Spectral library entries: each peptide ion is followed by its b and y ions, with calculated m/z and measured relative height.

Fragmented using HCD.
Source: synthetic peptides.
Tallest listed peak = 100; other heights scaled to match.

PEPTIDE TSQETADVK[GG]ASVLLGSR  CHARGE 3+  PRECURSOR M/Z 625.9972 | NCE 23
BEGIN PEAKS
189.087  22 [b2]
262.151  7 [y2]
317.146  6 [b3]
319.172  66 [y3]
432.257  60 [y4]
446.188  13 [b4]
522.812  33 [y9++]
537.757  6 [b9++]
545.341  100 [y5]
572.346  17 [y10++]
573.275  8 [b10++]
618.273  14 [b6]
629.859  20 [y11++]
644.409  29 [y6]
665.378  19 [y12++]
666.326  9 [b12++]
715.902  56 [y13++]
722.868  27 [b13++]
731.441  67 [y7]
733.300  20 [b7]
779.410  11 [b14++]
780.423  62 [y14++]
802.478  75 [y8]
832.368  34 [b8]
844.452  59 [y15++]
887.968  17 [y16++]
1044.616  8 [y9]
1074.506  6 [b9]
END PEAKS

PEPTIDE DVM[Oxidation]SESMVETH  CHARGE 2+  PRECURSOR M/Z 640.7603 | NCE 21
BEGIN PEAKS
156.077  12 [y1]
215.103  17 [b2]
257.124  7 [y2]
362.138  37 [b3]
386.167  18 [y3]
449.170  7 [b4]
485.235  13 [y4]
533.713  100 [y9++]
578.213  8 [b5]
583.247  8 [y10++]
616.276  10 [y5]
665.245  4 [b6]
703.308  42 [y6]
796.285  3 [b7]
832.351  14 [y7]
895.354  5 [b8]
919.383  57 [y8]
1066.418  19 [y9]
END PEAKS

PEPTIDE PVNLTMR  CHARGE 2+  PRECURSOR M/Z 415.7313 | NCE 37
BEGIN PEAKS
175.119  100 [y1]
197.128  38 [b2]
306.159  7 [y2]
311.171  19 [b3]
407.207  12 [y3]
520.291  15 [y4]
634.334  73 [y5]
733.403  41 [y6]
END PEAKS

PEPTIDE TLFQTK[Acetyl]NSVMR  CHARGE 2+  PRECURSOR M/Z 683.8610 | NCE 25
BEGIN PEAKS
175.119  11 [y1]
215.139  41 [b2]
306.159  14 [y2]
362.207  16 [b3]
381.213  8 [b6++]
405.228  6 [y3]
439.232  2 [y7++]
490.266  6 [b4]
492.260  8 [y4]
503.261  16 [y8++]
576.795  100 [y9++]
591.314  6 [b5]
606.303  19 [y5]
633.337  3 [y10++]
776.408  24 [y6]
875.462  2 [b7]
877.456  63 [y7]
1005.515  41 [y8]
1152.583  45 [y9]
END PEAKS

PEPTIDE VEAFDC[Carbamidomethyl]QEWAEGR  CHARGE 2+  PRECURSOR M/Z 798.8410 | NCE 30
BEGIN PEAKS
175.119  7 [y1]
229.118  100 [b2]
232.140  46 [y2]
300.155  60 [b3]
361.183  32 [y3]
432.220  52 [y4]
518.219  5 [y8++]
618.299  55 [y5]
747.342  33 [y6]
875.401  31 [y7]
1035.431  54 [y8]
1150.458  79 [y9]
1236.499  4 [b10]
1297.527  39 [y10]
1368.564  43 [y11]
END PEAKS